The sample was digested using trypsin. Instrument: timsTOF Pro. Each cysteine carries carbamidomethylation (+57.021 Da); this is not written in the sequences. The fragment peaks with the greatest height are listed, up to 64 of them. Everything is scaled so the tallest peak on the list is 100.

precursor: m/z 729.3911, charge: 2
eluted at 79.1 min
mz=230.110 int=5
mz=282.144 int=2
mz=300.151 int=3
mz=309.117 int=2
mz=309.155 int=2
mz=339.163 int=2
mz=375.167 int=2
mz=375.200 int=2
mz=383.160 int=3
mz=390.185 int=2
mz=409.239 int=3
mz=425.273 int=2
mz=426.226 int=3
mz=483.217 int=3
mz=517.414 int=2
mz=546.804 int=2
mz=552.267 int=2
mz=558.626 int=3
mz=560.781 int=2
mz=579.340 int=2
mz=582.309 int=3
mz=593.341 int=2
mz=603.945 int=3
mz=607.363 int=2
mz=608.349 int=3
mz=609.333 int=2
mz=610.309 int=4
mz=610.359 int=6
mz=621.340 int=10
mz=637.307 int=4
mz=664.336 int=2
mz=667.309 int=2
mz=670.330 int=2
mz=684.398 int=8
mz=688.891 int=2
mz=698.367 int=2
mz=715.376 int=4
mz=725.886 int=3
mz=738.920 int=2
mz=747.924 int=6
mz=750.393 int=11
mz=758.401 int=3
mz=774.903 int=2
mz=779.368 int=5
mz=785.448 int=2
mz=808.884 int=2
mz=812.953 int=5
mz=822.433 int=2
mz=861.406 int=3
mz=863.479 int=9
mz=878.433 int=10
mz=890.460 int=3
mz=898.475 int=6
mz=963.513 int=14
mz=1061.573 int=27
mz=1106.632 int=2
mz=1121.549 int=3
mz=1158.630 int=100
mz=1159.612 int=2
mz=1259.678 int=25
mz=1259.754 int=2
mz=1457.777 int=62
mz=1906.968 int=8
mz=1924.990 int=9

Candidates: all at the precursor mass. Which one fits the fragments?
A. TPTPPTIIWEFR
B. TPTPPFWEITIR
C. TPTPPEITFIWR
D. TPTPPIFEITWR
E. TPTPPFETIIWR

Final answer: A, TPTPPTIIWEFR. How many b and y ions does each candidate match? 7 for A, 5 for B, 5 for C, 5 for D and 5 for E.

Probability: 99%
Peak assignments: 637.307 = y4, 750.393 = y5, 863.479 = y6, 1061.573 = y8, 1158.630 = y9, 1259.678 = y10, 300.151 = b3, 621.340 = y10-H2O^2+, 282.144 = b3-H2O, 1457.777 = prec, 425.273 = internal PTII